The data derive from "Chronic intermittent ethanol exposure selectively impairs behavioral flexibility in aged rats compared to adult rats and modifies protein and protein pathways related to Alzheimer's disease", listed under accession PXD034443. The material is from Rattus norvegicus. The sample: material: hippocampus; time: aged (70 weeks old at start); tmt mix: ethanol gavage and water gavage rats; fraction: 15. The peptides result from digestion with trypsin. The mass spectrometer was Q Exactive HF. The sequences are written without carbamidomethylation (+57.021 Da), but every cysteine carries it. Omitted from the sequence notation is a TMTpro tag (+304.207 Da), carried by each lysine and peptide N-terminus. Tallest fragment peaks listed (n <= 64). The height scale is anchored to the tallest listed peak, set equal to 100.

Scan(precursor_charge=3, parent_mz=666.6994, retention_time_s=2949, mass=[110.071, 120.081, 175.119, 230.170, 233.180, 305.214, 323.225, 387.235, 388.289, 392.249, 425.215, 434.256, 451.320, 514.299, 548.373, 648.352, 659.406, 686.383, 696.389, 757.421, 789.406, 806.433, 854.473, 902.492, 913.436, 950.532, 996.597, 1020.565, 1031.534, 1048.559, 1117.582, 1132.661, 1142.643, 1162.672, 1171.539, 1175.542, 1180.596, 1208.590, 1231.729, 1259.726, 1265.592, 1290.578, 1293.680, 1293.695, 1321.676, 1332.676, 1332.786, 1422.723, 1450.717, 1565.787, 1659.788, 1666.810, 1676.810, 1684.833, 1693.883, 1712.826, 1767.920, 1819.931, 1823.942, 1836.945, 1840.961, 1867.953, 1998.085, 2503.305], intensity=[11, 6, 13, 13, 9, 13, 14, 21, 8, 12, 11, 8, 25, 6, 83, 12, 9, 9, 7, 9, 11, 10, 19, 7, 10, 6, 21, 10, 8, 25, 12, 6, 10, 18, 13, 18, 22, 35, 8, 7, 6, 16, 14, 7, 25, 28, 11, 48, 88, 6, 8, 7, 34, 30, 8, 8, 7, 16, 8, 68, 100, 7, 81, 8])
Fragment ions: 451.320 y_1, 548.373 y_2, 950.532 y_5, 806.433 b_4, 1048.559 b_6, 1208.590 b_7, 1321.676 b_8, 1450.717 b_9, 659.406 y_3-18, 789.406 b_4-17, 902.492 b_5-17, 1031.534 b_6-17, 1020.565 a_6, 1180.596 a_7, 1293.680 a_8, 1422.723 a_9, 1998.085 precursor, 305.214 intact tag
Candidate peptides:
  TRDELECLEPK - near certain, 99%
PTMs: only the fixed ones
Calculated mass: 1997.0749 Da
Cleavages seen: 6 of 10
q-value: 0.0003
Protein match: Leucine zipper putative tumor suppressor 1 (Lzts1, Q8CFC9)
Residues: 302-312
Neutral mass: 1997.076 Da
Order taken from the database: T1-E4, L5-E6